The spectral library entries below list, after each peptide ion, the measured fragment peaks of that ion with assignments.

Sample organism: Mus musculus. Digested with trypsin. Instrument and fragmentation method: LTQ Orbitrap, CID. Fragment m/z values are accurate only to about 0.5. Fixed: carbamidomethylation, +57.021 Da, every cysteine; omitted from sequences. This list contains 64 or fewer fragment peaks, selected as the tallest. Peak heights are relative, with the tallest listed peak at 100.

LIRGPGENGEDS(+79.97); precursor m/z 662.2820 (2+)
• 202.68 -- 2
• 301.09 -- 7 [y2]
• 383.30 -- 13 [b3]
• 384.31 -- 1 [b3 M+1]
• 440.40 -- 2 [b4]
• 449.54 -- 1
• 487.02 -- 5 [y4]
• 500.25 -- 2 [y10-98^2+]
• 503.59 -- 2
• 531.57 -- 2
• 549.97 -- 1
• 552.53 -- 3
• 561.33 -- 3
• 564.38 -- 1
• 567.73 -- 1
• 570.02 -- 24 [b11^2+]
• 573.57 -- 1
• 582.44 -- 2
• 587.19 -- 1
• 592.53 -- 1
• 594.28 -- 1
• 595.15 -- 2
• 595.83 -- 4
• 596.64 -- 2
• 597.47 -- 2
• 601.11 -- 7 [y5]
• 604.59 -- 35
• 605.42 -- 6
• 613.44 -- 100 [precursor-98^2+]
• 614.70 -- 4
• 617.29 -- 1
• 619.25 -- 2
• 620.14 -- 2
• 628.86 -- 3
• 630.09 -- 4
• 640.38 -- 1
• 644.50 -- 7
• 645.29 -- 2
• 646.12 -- 1
• 650.13 -- 2
• 653.52 -- 24 [precursor-18^2+]
• 654.48 -- 2
• 709.04 -- 2
• 723.33 -- 9 [b7]
• 724.41 -- 3 [b7 M+1]
• 787.32 -- 1
• 837.58 -- 12 [b8]
• 838.49 -- 2 [b8 M+1]
• 843.38 -- 4 [y9-98]
• 873.17 -- 1
• 880.32 -- 2
• 884.29 -- 3 [y8]
• 894.34 -- 3 [b9]
• 910.44 -- 1
• 911.91 -- 1
• 923.89 -- 1
• 941.29 -- 16 [y9]
• 942.25 -- 5 [y9 M+1]
• 999.50 -- 1 [y10-98]
• 1006.00 -- 2
• 1023.54 -- 12 [b10]
• 1024.46 -- 5 [b10 M+1]
• 1097.26 -- 14 [y10]
• 1098.49 -- 2
Estimated probability: 0.99

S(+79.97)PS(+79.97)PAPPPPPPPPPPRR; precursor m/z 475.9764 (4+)
• 175.20 -- 1
• 305.61 -- 1
• 310.08 -- 2
• 337.77 -- 19 [y9^3+]
• 347.57 -- 1
• 348.63 -- 2
• 349.23 -- 2
• 360.57 -- 4
• 364.16 -- 2
• 369.16 -- 1
• 370.30 -- 15
• 383.59 -- 4
• 397.40 -- 21 [b8-98^2+]
• 398.09 -- 3
• 400.37 -- 2
• 402.35 -- 4
• 403.01 -- 2
• 407.25 -- 1
• 407.95 -- 1
• 408.98 -- 17 [y7^2+]
• 409.97 -- 2
• 411.21 -- 1
• 427.50 -- 1
• 430.23 -- 8
• 431.49 -- 3
• 432.32 -- 8
• 434.75 -- 39 [y12^3+]
• 437.18 -- 17 [b8-18^2+]
• 438.14 -- 2
• 443.32 -- 8
• 445.89 -- 27 [b9-98^2+ or b8^2+]
• 446.64 -- 7
• 451.59 -- 62 [precursor-98^4+]
• 452.47 -- 3
• 457.54 -- 100 [y8^2+]
• 459.14 -- 5
• 461.86 -- 2
• 463.86 -- 4
• 467.32 -- 3
• 468.28 -- 1
• 494.58 -- 7
• 495.36 -- 3
• 502.17 -- 2 [b5-98]
• 506.00 -- 92 [y9^2+]
• 506.83 -- 10
• 532.95 -- 2
• 543.32 -- 5
• 543.97 -- 2
• 546.39 -- 2
• 554.50 -- 37 [y10^2+]
• 555.50 -- 5
• 581.58 -- 3
• 582.31 -- 3
• 599.30 -- 7 [b6-98]
• 600.12 -- 11 [b5]
• 603.08 -- 4
• 606.77 -- 2
• 616.43 -- 1
• 697.10 -- 11 [b6]
• 698.20 -- 2 [b6 M+1]
• 794.04 -- 16 [b7]
• 795.15 -- 6 [b7 M+1]
• 796.02 -- 3
• 891.22 -- 7 [b8]
Estimated probability: 0.99